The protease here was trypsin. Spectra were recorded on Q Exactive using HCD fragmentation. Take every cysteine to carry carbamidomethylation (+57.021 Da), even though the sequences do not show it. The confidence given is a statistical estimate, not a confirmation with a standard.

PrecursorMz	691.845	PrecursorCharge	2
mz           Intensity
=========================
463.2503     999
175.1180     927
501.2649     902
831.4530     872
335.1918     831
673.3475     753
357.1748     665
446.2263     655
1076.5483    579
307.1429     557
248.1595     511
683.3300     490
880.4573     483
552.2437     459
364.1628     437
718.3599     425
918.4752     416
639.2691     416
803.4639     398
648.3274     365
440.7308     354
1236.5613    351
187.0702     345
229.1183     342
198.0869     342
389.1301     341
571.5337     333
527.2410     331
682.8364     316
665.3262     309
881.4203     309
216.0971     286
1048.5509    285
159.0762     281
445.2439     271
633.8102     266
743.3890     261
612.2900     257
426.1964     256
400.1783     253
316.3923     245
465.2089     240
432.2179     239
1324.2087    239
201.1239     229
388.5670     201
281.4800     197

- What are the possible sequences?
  {"RGGNYGLLSTGCK": "99%"}

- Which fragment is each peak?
  501.2649 (b10-H2O^2), 831.4530 (b8), 1076.5483 (b11), 307.1429 (y2), 683.3300 (precursor-NH3^2), 552.2437 (y5), 364.1628 (y3), 718.3599 (b7), 918.4752 (b9), 1236.5613 (b12), 682.8364 (precursor-H2O^2), 665.3262 (y6), 1048.5509 (a11), 465.2089 (y4)

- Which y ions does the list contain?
  y2, y3, y4, y5 and y6.

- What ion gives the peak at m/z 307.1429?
  The signal at m/z 307.1429 is annotated y2: the last 2 residues (CK), charge 1+.

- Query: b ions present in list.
  b7, b8, b9, b11 and b12.